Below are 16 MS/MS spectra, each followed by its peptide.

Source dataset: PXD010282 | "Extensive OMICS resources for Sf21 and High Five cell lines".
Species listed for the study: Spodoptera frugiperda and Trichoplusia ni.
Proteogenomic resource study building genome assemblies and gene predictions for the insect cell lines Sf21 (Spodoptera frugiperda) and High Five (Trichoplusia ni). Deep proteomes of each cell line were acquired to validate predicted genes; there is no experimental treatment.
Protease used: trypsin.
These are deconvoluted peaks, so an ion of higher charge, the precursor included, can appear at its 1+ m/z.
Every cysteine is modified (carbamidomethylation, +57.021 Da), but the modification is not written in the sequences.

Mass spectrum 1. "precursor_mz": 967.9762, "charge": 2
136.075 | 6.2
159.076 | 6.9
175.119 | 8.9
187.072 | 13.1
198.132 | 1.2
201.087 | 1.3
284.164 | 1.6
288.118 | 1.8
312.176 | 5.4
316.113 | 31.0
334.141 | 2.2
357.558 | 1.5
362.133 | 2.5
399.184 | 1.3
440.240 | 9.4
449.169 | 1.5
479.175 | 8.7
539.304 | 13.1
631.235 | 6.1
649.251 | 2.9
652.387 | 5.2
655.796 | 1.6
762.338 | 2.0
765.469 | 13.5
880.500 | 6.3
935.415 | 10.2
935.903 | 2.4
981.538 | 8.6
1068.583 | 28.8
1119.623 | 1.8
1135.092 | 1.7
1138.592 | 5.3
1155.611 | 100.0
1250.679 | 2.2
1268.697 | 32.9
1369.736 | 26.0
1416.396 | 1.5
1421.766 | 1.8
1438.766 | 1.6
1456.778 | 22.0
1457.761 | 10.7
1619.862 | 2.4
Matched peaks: {"1155.611": "y10", "1268.697": "y11", "316.113": "b3", "1068.583": "y9", "1369.736": "y12", "1456.778": "y13", "765.469": "y6", "187.072": "b2", "539.304": "y4", "440.240": "y3", "175.119": "y1", "479.175": "b4", "981.538": "y8", "159.076": "a2", "880.500": "y7", "136.075": "Y immonium", "312.176": "y2", "1138.592": "y10-NH3", "652.387": "y5", "649.251": "b6-H2O", "1619.862": "y14", "1250.679": "y11-H2O", "762.338": "b7-H2O", "288.118": "a3", "1438.766": "y13-H2O", "201.087": "internal AE"}
ID: DAEYSTISSTDLIVQHR - high, 99%
Modifications: none | Elemental formula: C82H131N23O31 | Theoretical neutral mass: 1933.9381 Da | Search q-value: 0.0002 | Taxon: Trichoplusia ni

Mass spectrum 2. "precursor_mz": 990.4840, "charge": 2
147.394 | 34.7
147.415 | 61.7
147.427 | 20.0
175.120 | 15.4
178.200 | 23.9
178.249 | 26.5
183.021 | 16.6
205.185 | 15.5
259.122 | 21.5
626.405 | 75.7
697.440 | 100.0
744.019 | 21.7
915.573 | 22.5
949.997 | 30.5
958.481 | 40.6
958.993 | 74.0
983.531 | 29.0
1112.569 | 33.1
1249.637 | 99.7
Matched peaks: {"697.440": "y6", "1249.637": "y11", "626.405": "y5", "1112.569": "y10", "983.531": "y9", "175.120": "y1"}
ID: VLDQQM(ox)HEGNDAPLLQR - fairly high, 90%
Modifications: oxidation on M6 | Elemental formula: C82H134N26O29S | Theoretical neutral mass: 1978.9531 Da | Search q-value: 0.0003

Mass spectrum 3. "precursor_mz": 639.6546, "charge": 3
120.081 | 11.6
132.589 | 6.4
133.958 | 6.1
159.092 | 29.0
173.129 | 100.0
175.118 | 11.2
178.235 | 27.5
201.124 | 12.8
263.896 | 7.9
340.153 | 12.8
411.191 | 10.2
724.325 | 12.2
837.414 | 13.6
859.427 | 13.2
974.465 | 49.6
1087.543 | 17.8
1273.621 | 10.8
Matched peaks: {"173.129": "a2", "974.465": "y8", "159.092": "W immonium", "1087.543": "y9", "837.414": "y7", "201.124": "b2", "724.325": "y6", "120.081": "F immonium", "175.118": "y1", "1273.621": "y10"}
ID: SITENVWLHLASDFER - fairly high, 90%
Modifications: none | Elemental formula: C86H129N23O27 | Theoretical neutral mass: 1915.9428 Da | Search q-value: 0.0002 | Taxon: Trichoplusia ni

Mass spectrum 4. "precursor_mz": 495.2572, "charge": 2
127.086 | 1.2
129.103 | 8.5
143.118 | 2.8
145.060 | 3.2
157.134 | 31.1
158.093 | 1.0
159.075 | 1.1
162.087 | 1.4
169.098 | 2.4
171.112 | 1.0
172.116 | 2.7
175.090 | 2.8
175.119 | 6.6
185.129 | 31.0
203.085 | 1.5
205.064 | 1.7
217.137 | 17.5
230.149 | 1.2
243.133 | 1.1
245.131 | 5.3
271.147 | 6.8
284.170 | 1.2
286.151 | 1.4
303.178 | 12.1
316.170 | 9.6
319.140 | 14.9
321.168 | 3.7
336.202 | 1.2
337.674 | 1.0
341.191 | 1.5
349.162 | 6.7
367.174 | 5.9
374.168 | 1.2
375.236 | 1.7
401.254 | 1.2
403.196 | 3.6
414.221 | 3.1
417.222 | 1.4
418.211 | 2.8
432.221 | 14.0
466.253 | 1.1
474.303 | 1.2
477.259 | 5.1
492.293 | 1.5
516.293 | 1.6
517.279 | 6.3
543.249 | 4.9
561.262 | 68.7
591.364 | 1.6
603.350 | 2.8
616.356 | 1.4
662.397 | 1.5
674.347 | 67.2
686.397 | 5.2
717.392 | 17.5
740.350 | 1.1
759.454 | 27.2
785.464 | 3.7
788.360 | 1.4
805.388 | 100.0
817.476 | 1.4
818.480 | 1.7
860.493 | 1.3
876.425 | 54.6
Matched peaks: {"805.388": "y6", "561.262": "y4", "674.347": "y5", "876.425": "y7", "157.134": "a2", "185.129": "b2", "217.137": "internal MI-CO", "432.221": "y3", "303.178": "y2", "316.170": "b3", "175.119": "y1", "245.131": "internal MI", "543.249": "y4-H2O", "403.196": "y6++", "175.090": "internal AM-CO", "203.085": "internal AM", "788.360": "y6-NH3", "286.151": "y2-NH3", "243.133": "internal IE", "337.674": "y5++", "158.093": "y1-NH3"}
ID: LAMIEEQR - high, 99%
Modifications: none | Elemental formula: C41H72N12O14S | Theoretical neutral mass: 988.5012 Da | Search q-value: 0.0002

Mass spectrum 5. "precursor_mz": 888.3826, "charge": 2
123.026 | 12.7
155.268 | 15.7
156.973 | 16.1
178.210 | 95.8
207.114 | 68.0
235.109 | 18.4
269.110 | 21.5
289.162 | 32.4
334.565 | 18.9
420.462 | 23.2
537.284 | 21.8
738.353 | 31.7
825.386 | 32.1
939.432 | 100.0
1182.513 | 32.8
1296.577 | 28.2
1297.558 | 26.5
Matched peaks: {"939.432": "y9", "207.114": "a2", "1182.513": "y11", "289.162": "y3", "825.386": "y8", "738.353": "y7", "1296.577": "y12", "537.284": "y5", "235.109": "b2"}
ID: SFGSTNNENSSNTFGGR - high, 99%
Modifications: none | Elemental formula: C71H106N24O30 | Theoretical neutral mass: 1774.7507 Da | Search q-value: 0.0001 | Taxon: Trichoplusia ni

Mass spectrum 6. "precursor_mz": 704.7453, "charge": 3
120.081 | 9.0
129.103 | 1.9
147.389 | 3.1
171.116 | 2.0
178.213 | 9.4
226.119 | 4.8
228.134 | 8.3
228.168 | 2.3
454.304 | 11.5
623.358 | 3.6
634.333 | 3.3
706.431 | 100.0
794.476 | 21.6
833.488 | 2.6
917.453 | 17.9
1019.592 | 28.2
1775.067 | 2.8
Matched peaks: {"1019.592": "y10", "794.476": "y8", "454.304": "y4", "120.081": "F immonium", "228.134": "b2", "623.358": "b7", "833.488": "b9", "129.103": "y1-H2O"}
ID: VQPIAGGPIFIPQPVGSPPIK - fairly high, 90%
Modifications: none | Elemental formula: C101H162N24O25 | Theoretical neutral mass: 2111.2143 Da | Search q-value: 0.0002 | Taxon: Trichoplusia ni

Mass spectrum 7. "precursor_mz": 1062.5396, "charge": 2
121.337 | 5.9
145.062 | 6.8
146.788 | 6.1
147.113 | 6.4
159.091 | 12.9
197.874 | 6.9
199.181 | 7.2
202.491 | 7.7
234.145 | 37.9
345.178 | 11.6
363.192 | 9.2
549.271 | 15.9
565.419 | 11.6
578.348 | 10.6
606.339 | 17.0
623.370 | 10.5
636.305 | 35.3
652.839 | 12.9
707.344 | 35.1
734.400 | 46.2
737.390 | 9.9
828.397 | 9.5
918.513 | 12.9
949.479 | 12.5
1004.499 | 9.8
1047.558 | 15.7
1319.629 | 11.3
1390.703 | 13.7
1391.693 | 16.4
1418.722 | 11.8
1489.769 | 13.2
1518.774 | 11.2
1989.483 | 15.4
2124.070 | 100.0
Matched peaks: {"734.400": "b6", "234.145": "y2", "636.305": "y5", "707.344": "y6", "606.339": "b5", "549.271": "y4", "1047.558": "b9", "1390.703": "y12", "652.839": "b11++", "918.513": "b8", "159.091": "W immonium", "949.479": "y8", "345.178": "y3-H2O", "1319.629": "y11", "1518.774": "y13", "578.348": "a5", "828.397": "y14++", "363.192": "y3", "199.181": "a2", "147.113": "y1"}
ID: LLNQHQALEQELASWESK - high, 99%
Modifications: none | Elemental formula: C93H146N26O31 | Theoretical neutral mass: 2123.0647 Da | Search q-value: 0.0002 | Taxon: Trichoplusia ni

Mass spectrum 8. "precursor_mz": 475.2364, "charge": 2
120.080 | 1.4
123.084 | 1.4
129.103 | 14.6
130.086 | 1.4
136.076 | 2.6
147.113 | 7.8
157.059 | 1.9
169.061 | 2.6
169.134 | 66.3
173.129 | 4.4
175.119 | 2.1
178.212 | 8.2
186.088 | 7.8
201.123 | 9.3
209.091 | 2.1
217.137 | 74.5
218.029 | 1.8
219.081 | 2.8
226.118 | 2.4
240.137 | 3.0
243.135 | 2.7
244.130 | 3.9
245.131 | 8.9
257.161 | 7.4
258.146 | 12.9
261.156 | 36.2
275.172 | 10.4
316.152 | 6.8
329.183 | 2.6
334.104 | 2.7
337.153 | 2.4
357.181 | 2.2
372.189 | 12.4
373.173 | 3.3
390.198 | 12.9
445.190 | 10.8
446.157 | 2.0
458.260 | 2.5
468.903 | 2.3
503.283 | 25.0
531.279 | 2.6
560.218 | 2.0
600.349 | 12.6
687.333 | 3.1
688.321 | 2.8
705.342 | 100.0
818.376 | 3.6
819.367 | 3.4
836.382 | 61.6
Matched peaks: {"705.342": "y6", "217.137": "a2", "836.382": "y7", "261.156": "y2", "503.283": "y4", "129.103": "y1-H2O", "390.198": "y3", "372.189": "y3-H2O", "445.190": "internal SDIE", "245.131": "b2", "147.113": "y1", "316.152": "internal SDI", "244.130": "y2-NH3", "818.376": "y7-H2O", "373.173": "y3-NH3", "687.333": "y6-H2O", "688.321": "y6-NH3", "219.081": "internal MS", "243.135": "internal IE", "334.104": "internal MSD", "130.086": "y1-NH3"}
ID: IMSDIENK - high, 99%
Modifications: none | Elemental formula: C39H68N10O15S | Theoretical neutral mass: 948.4586 Da | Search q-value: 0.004 | Taxon: Trichoplusia ni

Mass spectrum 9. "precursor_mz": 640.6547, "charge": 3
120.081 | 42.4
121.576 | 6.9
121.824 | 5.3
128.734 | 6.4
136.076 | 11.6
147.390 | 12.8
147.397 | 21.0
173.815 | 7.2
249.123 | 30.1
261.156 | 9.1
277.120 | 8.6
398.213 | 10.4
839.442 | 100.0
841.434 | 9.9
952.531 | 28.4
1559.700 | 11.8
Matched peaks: {"839.442": "y8", "120.081": "F immonium", "249.123": "a2", "952.531": "y9", "136.076": "Y immonium", "398.213": "y3", "261.156": "y2", "277.120": "b2"}
ID: FEENTAYIIGGLVDHNK - fairly high, 90%
Modifications: none | Elemental formula: C86H130N22O28 | Theoretical neutral mass: 1918.9425 Da | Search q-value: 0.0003

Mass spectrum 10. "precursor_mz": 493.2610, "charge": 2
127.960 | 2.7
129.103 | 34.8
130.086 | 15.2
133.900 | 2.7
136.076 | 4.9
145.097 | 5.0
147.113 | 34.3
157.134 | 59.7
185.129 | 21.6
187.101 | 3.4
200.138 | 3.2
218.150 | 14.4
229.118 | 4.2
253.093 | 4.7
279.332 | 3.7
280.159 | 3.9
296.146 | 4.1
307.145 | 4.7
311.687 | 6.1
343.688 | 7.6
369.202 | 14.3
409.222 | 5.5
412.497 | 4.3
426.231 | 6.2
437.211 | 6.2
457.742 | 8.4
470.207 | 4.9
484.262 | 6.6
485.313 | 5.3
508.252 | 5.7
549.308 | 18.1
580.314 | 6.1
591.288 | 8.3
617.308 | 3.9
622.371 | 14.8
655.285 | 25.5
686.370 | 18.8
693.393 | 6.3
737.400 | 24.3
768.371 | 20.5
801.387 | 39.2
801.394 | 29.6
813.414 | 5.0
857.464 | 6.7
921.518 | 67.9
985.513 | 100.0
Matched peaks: {"985.513": "precursor", "157.134": "a2", "129.103": "y1-H2O", "147.113": "y1", "801.394": "y7", "655.285": "b6", "737.400": "y7-CH4SO", "185.129": "b2", "768.371": "b7", "686.370": "y6", "549.308": "y5", "130.086": "y1-NH3", "622.371": "y6-CH4SO", "218.150": "y2", "457.742": "y8++", "591.288": "b6-CH4SO", "343.688": "y6++", "437.211": "b4", "311.687": "y6-CH4SO++", "508.252": "b5", "409.222": "a4", "253.093": "internal DH", "229.118": "internal LD", "200.138": "y2-H2O"}
ID: ALDHAM(ox)LAK - high, 99%
Modifications: oxidation on M6 | Elemental formula: C42H72N12O13S | Theoretical neutral mass: 984.5063 Da | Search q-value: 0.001 | Taxon: Trichoplusia ni

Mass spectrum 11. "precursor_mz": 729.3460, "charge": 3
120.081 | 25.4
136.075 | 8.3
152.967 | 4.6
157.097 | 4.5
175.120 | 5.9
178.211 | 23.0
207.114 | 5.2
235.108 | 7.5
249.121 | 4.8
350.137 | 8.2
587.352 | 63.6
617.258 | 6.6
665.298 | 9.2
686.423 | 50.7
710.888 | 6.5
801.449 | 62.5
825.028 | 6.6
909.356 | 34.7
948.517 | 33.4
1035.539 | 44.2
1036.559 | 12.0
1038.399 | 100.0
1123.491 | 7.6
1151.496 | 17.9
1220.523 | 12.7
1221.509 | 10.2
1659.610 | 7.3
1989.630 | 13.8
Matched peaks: {"1038.399": "b8", "587.352": "y5", "801.449": "y7", "686.423": "y6", "1035.539": "y9", "909.356": "b7", "948.517": "y8", "120.081": "F immonium", "1151.496": "b9", "1220.523": "b10-H2O", "1221.509": "b10-NH3", "665.298": "b5", "136.075": "Y immonium", "350.137": "internal SFD", "1123.491": "a9", "235.108": "internal SF", "175.120": "y1", "207.114": "internal SF-CO", "157.097": "internal VG"}
ID: YTREDEDELSFDVGELIR - high, 99%
Modifications: none | Elemental formula: C94H144N24O36 | Theoretical neutral mass: 2185.0175 Da | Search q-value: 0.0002 | Taxon: Trichoplusia ni

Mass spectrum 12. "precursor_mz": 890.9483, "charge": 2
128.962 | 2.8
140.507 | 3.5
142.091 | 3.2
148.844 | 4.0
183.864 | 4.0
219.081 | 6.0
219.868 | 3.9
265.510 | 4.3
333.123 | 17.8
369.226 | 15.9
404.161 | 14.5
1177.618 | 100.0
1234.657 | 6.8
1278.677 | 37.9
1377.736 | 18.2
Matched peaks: {"1177.618": "y11", "1278.677": "y12", "1377.736": "y13", "333.123": "b3", "369.226": "y3", "404.161": "b4", "219.081": "b2"}
ID: AM(ox)NAVTPESSPLPTPPR - fairly high, 90%
Modifications: oxidation on M2 | Elemental formula: C76H125N21O26S | Theoretical neutral mass: 1779.8825 Da | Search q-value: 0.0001

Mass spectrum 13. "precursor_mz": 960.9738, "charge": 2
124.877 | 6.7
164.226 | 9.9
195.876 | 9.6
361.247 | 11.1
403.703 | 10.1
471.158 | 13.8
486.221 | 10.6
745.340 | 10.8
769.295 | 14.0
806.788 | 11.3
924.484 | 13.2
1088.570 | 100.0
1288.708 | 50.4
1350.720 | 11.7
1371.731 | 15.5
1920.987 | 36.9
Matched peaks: {"1088.570": "y9", "1288.708": "y11", "1371.731": "y12-CH4SO", "924.484": "y8-NH3", "361.247": "y3", "486.221": "b4"}
ID: LDQEM(ox)TVFQDSLHTLK - fairly high, 90%
Modifications: oxidation on M5 | Elemental formula: C83H133N21O29S | Theoretical neutral mass: 1919.9299 Da | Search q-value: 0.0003 | Taxon: Trichoplusia ni

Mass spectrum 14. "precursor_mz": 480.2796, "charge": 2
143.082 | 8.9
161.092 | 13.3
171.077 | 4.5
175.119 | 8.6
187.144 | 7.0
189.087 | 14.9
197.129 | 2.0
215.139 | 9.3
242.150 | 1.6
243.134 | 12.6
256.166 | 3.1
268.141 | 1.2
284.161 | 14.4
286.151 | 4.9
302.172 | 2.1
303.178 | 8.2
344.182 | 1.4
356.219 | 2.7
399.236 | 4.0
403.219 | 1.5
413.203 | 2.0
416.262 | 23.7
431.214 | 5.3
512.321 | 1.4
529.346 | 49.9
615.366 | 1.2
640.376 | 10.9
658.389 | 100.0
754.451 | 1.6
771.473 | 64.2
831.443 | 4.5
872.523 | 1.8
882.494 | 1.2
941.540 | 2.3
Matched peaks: {"658.389": "y5", "771.473": "y6", "529.346": "y4", "416.262": "y3", "189.087": "b2", "284.161": "b3-H2O", "161.092": "a2", "243.134": "internal IE", "640.376": "y5-H2O", "215.139": "internal TI", "175.119": "y1", "303.178": "y2", "187.144": "internal TI-CO", "431.214": "b4", "286.151": "y2-NH3", "171.077": "b2-H2O", "399.236": "y3-NH3", "356.219": "internal IEI", "302.172": "b3", "197.129": "internal TI-H2O", "413.203": "b4-H2O", "872.523": "y7", "754.451": "y6-NH3", "242.150": "internal LQ", "403.219": "a4", "512.321": "y4-NH3", "344.182": "internal TIE"}
ID: STIEILQR - high, 99%
Modifications: none | Elemental formula: C41H74N12O14 | Theoretical neutral mass: 958.5447 Da | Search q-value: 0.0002

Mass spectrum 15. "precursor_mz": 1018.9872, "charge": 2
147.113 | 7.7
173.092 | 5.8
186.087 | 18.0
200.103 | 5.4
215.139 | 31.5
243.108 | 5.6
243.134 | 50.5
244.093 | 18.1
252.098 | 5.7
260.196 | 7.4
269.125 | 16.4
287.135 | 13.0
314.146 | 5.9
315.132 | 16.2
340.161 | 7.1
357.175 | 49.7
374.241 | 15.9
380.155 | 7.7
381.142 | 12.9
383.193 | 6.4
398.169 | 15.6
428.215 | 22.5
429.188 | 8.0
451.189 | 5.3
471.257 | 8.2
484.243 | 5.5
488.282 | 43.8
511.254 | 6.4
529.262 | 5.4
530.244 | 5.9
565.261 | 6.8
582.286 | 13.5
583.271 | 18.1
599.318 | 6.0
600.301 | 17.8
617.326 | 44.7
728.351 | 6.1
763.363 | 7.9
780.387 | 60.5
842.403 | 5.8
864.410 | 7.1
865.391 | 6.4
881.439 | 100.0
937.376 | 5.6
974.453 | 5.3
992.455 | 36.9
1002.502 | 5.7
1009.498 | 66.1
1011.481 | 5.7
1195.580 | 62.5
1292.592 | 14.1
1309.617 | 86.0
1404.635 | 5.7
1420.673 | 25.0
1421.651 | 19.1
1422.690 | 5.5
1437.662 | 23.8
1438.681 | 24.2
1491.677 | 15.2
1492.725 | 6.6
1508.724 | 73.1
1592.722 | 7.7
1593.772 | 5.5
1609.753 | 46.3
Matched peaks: {"881.439": "y7", "1309.617": "y10", "1508.724": "y12", "1009.498": "y8", "1195.580": "y9", "780.387": "y6", "243.134": "b2", "357.175": "b3", "1609.753": "y13", "617.326": "y5", "488.282": "y4", "992.455": "y8-NH3", "215.139": "a2", "1420.673": "b12", "1437.662": "y11", "428.215": "b4", "244.093": "internal EN", "583.271": "b6-NH3", "186.087": "internal NA", "600.301": "b6", "269.125": "internal NAT-H2O", "315.132": "internal ENA", "374.241": "y3", "1491.677": "y12-NH3", "1292.592": "y10-NH3", "582.286": "b6-H2O", "287.135": "internal NAT", "471.257": "y4-NH3", "429.188": "internal QNW", "763.363": "y6-NH3", "1592.722": "y13-NH3", "147.113": "y1", "260.196": "y2", "864.410": "y7-NH3", "511.254": "b5-H2O", "728.351": "b7", "599.318": "y5-H2O", "314.146": "internal AQN", "842.403": "b8", "173.092": "internal AT", "243.108": "internal QN", "200.103": "internal AQ", "529.262": "b5"}
ID: LENATAQNWQTYENNLK - high, 99%
Modifications: none | Elemental formula: C88H133N25O31 | Theoretical neutral mass: 2035.9599 Da | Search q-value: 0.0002 | Taxon: Trichoplusia ni

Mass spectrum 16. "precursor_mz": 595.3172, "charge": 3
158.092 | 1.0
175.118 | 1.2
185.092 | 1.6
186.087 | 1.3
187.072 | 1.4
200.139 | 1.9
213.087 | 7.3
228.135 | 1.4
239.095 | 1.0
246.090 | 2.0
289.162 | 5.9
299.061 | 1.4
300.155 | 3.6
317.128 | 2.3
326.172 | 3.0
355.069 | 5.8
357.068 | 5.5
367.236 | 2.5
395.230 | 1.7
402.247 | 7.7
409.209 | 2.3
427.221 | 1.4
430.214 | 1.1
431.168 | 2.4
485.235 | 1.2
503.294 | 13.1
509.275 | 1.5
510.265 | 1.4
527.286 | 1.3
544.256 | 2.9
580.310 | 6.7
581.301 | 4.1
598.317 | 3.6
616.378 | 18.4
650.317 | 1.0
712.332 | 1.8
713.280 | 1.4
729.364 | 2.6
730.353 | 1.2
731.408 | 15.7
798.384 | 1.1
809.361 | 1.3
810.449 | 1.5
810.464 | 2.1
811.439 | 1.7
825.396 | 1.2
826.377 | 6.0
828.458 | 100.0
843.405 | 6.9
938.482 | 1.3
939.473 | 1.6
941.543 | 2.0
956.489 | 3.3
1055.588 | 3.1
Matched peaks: {"828.458": "y8", "616.378": "y6", "731.408": "y7", "503.294": "y5", "402.247": "y4", "213.087": "internal PD", "843.405": "b8", "580.310": "b6-H2O", "826.377": "b8-NH3", "289.162": "y3", "581.301": "b6-NH3", "598.317": "b6", "300.155": "b3", "956.489": "b9", "1055.588": "y10", "326.172": "internal IPD", "729.364": "b7", "317.128": "internal NAM", "941.543": "y9", "246.090": "internal MN", "200.139": "internal IN-CO", "712.332": "b7-NH3", "395.230": "b4-H2O", "811.439": "y8-NH3", "185.092": "internal PD-CO", "509.275": "b5-H2O", "810.449": "y8-H2O", "228.135": "internal IN", "427.221": "internal PDLT", "187.072": "b2", "527.286": "b5", "186.087": "internal NA", "938.482": "b9-H2O", "825.396": "b8-H2O", "175.118": "y1", "430.214": "internal INAM", "158.092": "y1-NH3"}
ID: EGLINAMNIPDLTIGGR - high, 99%
Modifications: none | Elemental formula: C76H130N22O25S | Theoretical neutral mass: 1782.9298 Da | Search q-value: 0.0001